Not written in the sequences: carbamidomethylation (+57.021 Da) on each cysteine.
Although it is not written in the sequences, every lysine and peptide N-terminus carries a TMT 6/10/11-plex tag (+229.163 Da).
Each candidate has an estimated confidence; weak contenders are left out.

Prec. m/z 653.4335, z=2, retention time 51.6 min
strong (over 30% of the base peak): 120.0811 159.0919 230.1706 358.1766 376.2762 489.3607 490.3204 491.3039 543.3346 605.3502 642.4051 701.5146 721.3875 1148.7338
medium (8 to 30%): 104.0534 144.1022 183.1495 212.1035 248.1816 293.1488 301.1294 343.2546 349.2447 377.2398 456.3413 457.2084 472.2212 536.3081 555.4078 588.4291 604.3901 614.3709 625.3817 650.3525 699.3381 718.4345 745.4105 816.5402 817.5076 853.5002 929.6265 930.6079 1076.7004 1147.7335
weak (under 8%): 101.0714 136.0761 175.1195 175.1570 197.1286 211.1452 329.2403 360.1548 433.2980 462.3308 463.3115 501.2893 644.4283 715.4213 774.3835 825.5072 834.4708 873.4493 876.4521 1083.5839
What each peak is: 376.28 = y1, 230.17 = whole tag, 605.35 = b3, 701.51 = y4, 490.32 = b2, 489.36 = y2, 120.08 = imm(F), 377.24 = b1, 817.51 = b5, 588.43 = y3, 718.43 = b4, 816.54 = y5, 929.63 = y6, 349.24 = a1, 462.33 = a2, 644.43 = precursor-H2O^2
Assignment: FLDIVLK, probability 55% / FIDIVLK, probability 40%
Observed mass: 1304.852 Da

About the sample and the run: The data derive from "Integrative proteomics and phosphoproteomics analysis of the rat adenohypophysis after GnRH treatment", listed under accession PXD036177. Material from Rattus norvegicus was analysed. Sample conditions: material: adenohypophysis; multiplexed conditions: negative control and GnRH (gonadorelin) treated. Protease used: trypsin. MS/MS on Q Exactive HF, fragmentation by HCD.